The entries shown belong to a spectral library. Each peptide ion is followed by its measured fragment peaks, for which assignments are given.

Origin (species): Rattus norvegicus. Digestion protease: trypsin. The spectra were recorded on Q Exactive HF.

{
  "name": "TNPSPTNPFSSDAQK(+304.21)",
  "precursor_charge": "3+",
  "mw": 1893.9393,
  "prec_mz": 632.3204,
  "peaks": [[110.07, 622], [120.08, 207, "imm(F)"], [136.08, 109], [156.08, 71], [169.13, 90], [171.08, 68], [175.12, 188], [183.11, 63], [185.09, 88], [200.14, 75], [211.11, 77], [216.10, 248, "b2"], [217.13, 145], [228.13, 454], [230.17, 238], [233.18, 106], [245.13, 86], [272.17, 70], [281.19, 65], [295.14, 82, "b3-H2O"], [305.21, 325, "intact tag"], [313.15, 192, "b3"], [323.22, 499], [328.69, 66], [348.26, 157], [388.29, 155], [400.18, 63, "b4"], [406.26, 165], [440.28, 148], [451.32, 999, "y1"], [462.26, 128], [497.24, 196, "b5"], [522.36, 92], [534.22, 124, "PFSSD internal"], [549.28, 419], [561.33, 64], [562.35, 220, "y2-NH3"], [579.38, 334, "y2"], [604.36, 142], [618.32, 381], [650.42, 202, "y3"], [676.43, 64], [694.32, 67, "b7-H2O"], [695.30, 102, "b7-NH3"], [712.32, 180, "b7"], [727.38, 207], [765.44, 101, "y4"], [791.41, 70], [826.45, 97], [852.47, 119, "y5"], [913.47, 90], [923.51, 947], [939.51, 190, "y6"], [1036.59, 64], [1183.63, 87, "y8"], [1575.69, 69], [1584.73, 109], [1734.83, 380], [1738.84, 341], [1753.87, 111], [1894.95, 531, "p"], [2216.07, 133], [2365.08, 69], [2369.10, 86]]
}
ID confidence: near certain, 99%

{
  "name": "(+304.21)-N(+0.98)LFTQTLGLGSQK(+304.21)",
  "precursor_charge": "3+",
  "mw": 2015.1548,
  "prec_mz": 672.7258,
  "peaks": [[110.07, 115], [120.08, 484, "imm(F)"], [136.08, 240], [143.12, 98, "LG-CO internal"], [159.09, 50], [171.11, 69, "LG internal"], [187.14, 62, "TL-CO internal"], [201.12, 76], [212.10, 174, "TQ-H2O internal"], [213.09, 62], [215.14, 60, "TL internal"], [230.11, 144, "TQ internal"], [230.17, 102], [233.18, 47], [241.08, 64], [272.16, 58, "TLG internal"], [281.18, 57], [305.21, 120, "intact tag"], [313.15, 153], [323.23, 81], [331.13, 50], [356.11, 118], [374.12, 59], [388.29, 108], [441.20, 53], [451.32, 721, "y1"], [519.35, 59], [533.33, 413, "b2"], [562.35, 140, "y2-NH3"], [564.40, 49], [579.38, 236, "y2"], [648.39, 85], [652.40, 76, "a3"], [666.41, 323, "y3"], [680.39, 999, "b3"], [705.42, 134, "y4-H2O"], [706.41, 52, "y4-NH3"], [723.43, 872, "y4"], [737.41, 46], [753.45, 66, "a4"], [763.43, 544, "b4-H2O"], [777.43, 214], [781.44, 683, "b4"], [836.52, 122, "y5"], [839.48, 153], [875.46, 47], [875.53, 71, "y6-H2O"], [881.50, 44, "a5"], [891.49, 237, "b5-H2O"], [893.54, 374, "y6"], [909.50, 436, "b5"], [940.49, 77], [964.54, 60], [966.52, 100], [974.52, 130], [992.54, 778, "b6-H2O"], [1006.62, 52, "y7"], [1010.55, 688, "b6"], [1077.62, 134], [1105.62, 108, "b7-H2O"], [1123.63, 72, "b7"], [1162.64, 88, "b8-H2O"], [1180.65, 282, "b8"], [1860.99, 65]]
}
ID confidence: very likely, 95%

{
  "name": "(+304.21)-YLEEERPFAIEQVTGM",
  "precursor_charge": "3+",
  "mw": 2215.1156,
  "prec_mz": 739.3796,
  "peaks": [[110.07, 38], [113.07, 52], [120.08, 54, "imm(F)"], [136.08, 243, "imm(Y)"], [150.06, 243, "y1"], [159.08, 143, "TG internal"], [175.12, 86], [183.11, 38, "VT-H2O internal"], [201.12, 172, "VT internal"], [207.08, 180, "y2"], [229.12, 53], [230.17, 41], [240.10, 47], [268.17, 140], [294.14, 36], [305.21, 36, "intact tag"], [308.13, 94, "y3"], [312.15, 50], [392.18, 34], [440.28, 35, "a1"], [451.32, 85], [468.28, 64, "b1"], [482.26, 175], [499.22, 64], [531.29, 43], [538.35, 84], [567.35, 50], [581.36, 36, "b2"], [595.34, 153], [628.34, 410], [694.41, 84], [710.40, 51, "b3"], [724.42, 210], [732.42, 32], [791.40, 134], [823.48, 40], [839.45, 59, "b4"], [910.51, 68], [922.44, 84], [1023.49, 60], [1063.58, 43], [1107.56, 49, "b6-NH3"], [1124.59, 63, "b6"], [1326.62, 39], [1340.72, 34, "a8"], [1368.71, 99, "b8"], [1411.75, 149, "a9"], [1439.75, 704, "b9"], [1521.74, 73], [1524.84, 243, "a10"], [1526.76, 53], [1552.83, 589, "b10"], [1621.80, 41], [1624.82, 61], [1651.81, 48], [1653.88, 189, "a11"], [1654.82, 67], [1681.87, 930, "b11"], [1698.90, 142], [1724.88, 78], [1781.94, 393, "a12"], [1809.93, 999, "b12"], [1881.01, 89, "a13"], [1909.00, 110, "b13"]]
}
ID confidence: near certain, 99%

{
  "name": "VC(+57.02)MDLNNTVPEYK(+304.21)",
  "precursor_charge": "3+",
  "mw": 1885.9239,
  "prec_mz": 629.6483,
  "peaks": [[117.10, 72], [136.08, 55, "imm(Y)"], [143.12, 17], [153.07, 19], [198.09, 62], [199.11, 233, "PE-CO internal"], [201.12, 17, "TV internal"], [227.10, 234, "PE internal"], [228.13, 16, "LN internal"], [229.09, 33, "NN internal"], [230.17, 52], [232.11, 41, "a2"], [243.08, 38], [247.07, 16, "MD internal"], [247.11, 18], [260.11, 198, "b2"], [264.08, 20, "C(+57.02)M-CO internal"], [292.08, 25, "C(+57.02)M internal"], [295.10, 35], [305.21, 48, "intact tag"], [312.13, 55, "NNT-H2O internal"], [330.14, 17, "NNT internal"], [360.16, 25, "MDL internal"], [388.29, 28], [390.17, 26, "PEY internal"], [391.15, 25, "b3"], [407.11, 153, "C(+57.02)MD internal"], [408.19, 19], [411.20, 16], [451.32, 308, "y1"], [492.19, 20], [506.17, 125, "b4"], [520.19, 58, "C(+57.02)MDL internal"], [523.21, 16], [540.24, 29], [591.26, 40, "a5"], [611.32, 19], [613.38, 16], [614.38, 591, "y2"], [619.26, 55, "b5"], [634.23, 30], [654.26, 39], [671.28, 40], [685.36, 18], [689.29, 20], [716.27, 29, "b6-NH3"], [725.42, 58, "y3-H2O"], [733.30, 79, "b6"], [743.43, 299, "y3"], [804.46, 16], [814.29, 59], [822.47, 28, "y4-H2O"], [830.32, 22, "b7-NH3"], [831.31, 61], [839.48, 19], [840.48, 999, "y4"], [847.34, 59, "b7"], [849.32, 29], [885.36, 21], [902.38, 18], [913.35, 83], [930.38, 100, "b8-H2O"], [947.39, 25], [1731.03, 34]]
}
ID confidence: near certain, 99%

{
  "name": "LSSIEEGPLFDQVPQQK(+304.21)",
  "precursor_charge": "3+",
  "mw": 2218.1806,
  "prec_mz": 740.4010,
  "peaks": [[110.07, 39], [115.09, 77], [120.08, 149, "imm(F)"], [155.08, 17, "GP internal"], [156.08, 17], [173.13, 36, "a2"], [183.11, 23, "b2-H2O"], [183.15, 25, "PL-CO internal"], [198.12, 52, "PQ-CO internal"], [201.12, 27, "b2"], [211.14, 21, "PL internal"], [226.12, 169, "PQ internal"], [230.17, 32], [240.10, 25], [244.09, 44, "DQ internal"], [252.13, 29], [263.10, 41, "FD internal"], [268.17, 24, "GPL internal"], [270.14, 66, "b3-H2O"], [280.13, 17], [305.21, 40, "intact tag"], [323.23, 27], [336.70, 16], [337.20, 30], [351.20, 22], [354.18, 36, "PQQ internal"], [354.23, 30, "y3 2+"], [379.20, 21], [383.23, 18, "b4-H2O"], [388.29, 35], [391.16, 43, "FDQ internal"], [440.28, 18], [451.32, 280, "y1"], [473.24, 49, "PLFD internal"], [475.32, 20], [480.25, 28], [490.27, 19], [508.24, 27], [526.27, 18], [530.26, 37], [561.37, 37, "y2-H2O"], [562.35, 106, "y2-NH3"], [579.38, 324, "y2"], [601.30, 41, "PLFDQ internal"], [623.35, 20], [649.37, 19], [658.32, 41], [689.43, 95, "y3-H2O"], [690.41, 107, "y3-NH3"], [698.33, 18, "b7-H2O"], [707.44, 82, "y3"], [716.35, 30, "b7"], [769.45, 37], [787.46, 136, "y4-NH3"], [803.49, 17], [804.49, 999, "y4"], [813.40, 29, "b8"], [863.46, 20], [903.56, 33, "y5"], [908.47, 27, "b9-H2O"], [926.48, 48, "b9"], [1023.49, 22], [1174.78, 25], [1188.58, 17, "b11"]]
}
ID confidence: near certain, 99%

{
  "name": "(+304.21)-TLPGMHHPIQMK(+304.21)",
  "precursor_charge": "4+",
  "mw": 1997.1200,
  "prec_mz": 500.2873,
  "peaks": [[110.07, 792, "imm(H)"], [155.08, 49, "PG internal"], [167.08, 110], [183.15, 199, "LP-CO internal"], [211.14, 43, "LP internal"], [230.17, 64], [233.18, 35], [235.12, 87, "HP internal"], [247.13, 53, "HH-CO internal"], [258.10, 65], [275.12, 134, "HH internal"], [305.21, 152, "intact tag"], [326.13, 76, "GMH internal"], [330.19, 47], [339.20, 59, "PIQ internal"], [348.20, 44, "HPI internal"], [362.24, 102], [378.27, 95, "a1"], [388.25, 185], [388.29, 45], [395.19, 64], [406.17, 42, "MHH internal"], [406.26, 999, "b1"], [423.18, 123, "PGMH internal"], [435.19, 91], [451.32, 695, "y1"], [463.19, 93, "GMHH internal"], [475.32, 34], [491.35, 131, "a2"], [519.35, 656, "b2"], [532.24, 195], [542.23, 35], [560.24, 345, "PGMHH internal"], [582.36, 494, "y2"], [645.32, 45], [657.29, 66, "PGMHHP internal"], [673.42, 191, "b4"], [692.41, 164, "y3-H2O"], [693.39, 248, "y3-NH3"], [710.42, 291, "y3"], [742.38, 332], [770.38, 89], [776.47, 71, "a5"], [804.46, 367, "b5"], [823.50, 49, "y4"], [898.43, 66], [903.53, 122, "y5-NH3"], [913.52, 165, "a6"], [920.55, 396, "y5"], [941.52, 665, "b6"], [1034.59, 35], [1039.60, 102], [1050.58, 213, "a7"], [1057.62, 73, "y6"], [1060.57, 36, "b7-H2O"], [1078.58, 442, "b7"], [1175.63, 159, "b8"], [1260.72, 295, "a9"], [1288.72, 132, "b9"], [1319.65, 48], [1382.73, 82, "y9"], [1416.77, 44, "b10"], [1462.76, 62, "y10-NH3"], [1479.79, 150, "y10"]]
}
ID confidence: near certain, 99%